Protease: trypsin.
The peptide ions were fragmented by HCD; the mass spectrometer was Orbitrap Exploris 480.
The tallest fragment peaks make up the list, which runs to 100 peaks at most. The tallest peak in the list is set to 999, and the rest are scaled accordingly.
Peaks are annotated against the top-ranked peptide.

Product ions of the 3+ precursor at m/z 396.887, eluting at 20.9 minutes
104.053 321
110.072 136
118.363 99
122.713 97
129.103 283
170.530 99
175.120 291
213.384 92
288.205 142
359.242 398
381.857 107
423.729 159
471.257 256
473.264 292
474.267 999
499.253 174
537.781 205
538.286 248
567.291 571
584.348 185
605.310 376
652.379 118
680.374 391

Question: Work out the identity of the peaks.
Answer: 175.120: y1 | 288.205: y2 | 359.242: y3 | 474.267: y4 | 605.310: y5 | 538.286: y9^2+ | 471.257: b4 | 584.348: b5 | 499.253: b9-17^2+ | 104.053: imm. M

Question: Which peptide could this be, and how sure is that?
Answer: {"IKNDLMDAIR": 0.99}

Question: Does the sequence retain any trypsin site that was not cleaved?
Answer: The count is 1, after K2.

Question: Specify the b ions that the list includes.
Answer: b4 and b5.

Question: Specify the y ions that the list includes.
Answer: y1, y2, y3, y4, y5 and y9.